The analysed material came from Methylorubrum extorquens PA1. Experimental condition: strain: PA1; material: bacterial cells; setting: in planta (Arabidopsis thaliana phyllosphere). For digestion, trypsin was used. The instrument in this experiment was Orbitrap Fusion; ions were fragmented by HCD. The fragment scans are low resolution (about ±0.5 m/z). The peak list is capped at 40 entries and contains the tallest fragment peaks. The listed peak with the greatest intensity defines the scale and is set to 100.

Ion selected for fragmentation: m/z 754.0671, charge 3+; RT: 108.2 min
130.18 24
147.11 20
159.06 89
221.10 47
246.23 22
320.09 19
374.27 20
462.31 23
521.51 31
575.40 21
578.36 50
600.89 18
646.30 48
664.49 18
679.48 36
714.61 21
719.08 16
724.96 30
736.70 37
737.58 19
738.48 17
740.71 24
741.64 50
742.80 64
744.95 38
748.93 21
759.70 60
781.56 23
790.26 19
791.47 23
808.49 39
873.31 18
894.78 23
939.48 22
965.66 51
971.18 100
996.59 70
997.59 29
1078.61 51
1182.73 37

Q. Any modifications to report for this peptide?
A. No, there is none to report.

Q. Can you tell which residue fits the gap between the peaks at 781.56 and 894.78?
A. A difference of 113.22 is observed; it matches leucine or isoleucine (L/I), residue mass 113.08.

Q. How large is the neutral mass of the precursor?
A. 2259.179 Da, obtained as 3 × (m/z − 1.00728).

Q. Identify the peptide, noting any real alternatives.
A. YGVPPGPLLAIWGMETGFGAVK (high)

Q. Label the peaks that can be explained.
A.
971.18: y19++
159.06: imm W
996.59: y10
1078.61: b11
965.66: b10
578.36: y6
221.10: b2
808.49: y8
1182.73: y11
679.48: y7
521.51: y5
997.59: y10 M+1
740.71: y14++
130.18: y1-NH3
781.56: b8
791.47: b15++ or y8-NH3
894.78: b9
246.23: y2
939.48: y9
147.11: y1
374.27: y4
320.09: b3

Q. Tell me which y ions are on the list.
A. y1, y2, y4, y5, y6, y7, y8, y9, y10, y11, y14 and y19.

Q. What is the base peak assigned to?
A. m/z 971.18 is labelled y19++, which refers to the last 19 residues (PPGPLLAIWGMETGFGAVK), charge 2+.

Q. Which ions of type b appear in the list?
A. b2, b3, b8, b9, b10 and b11.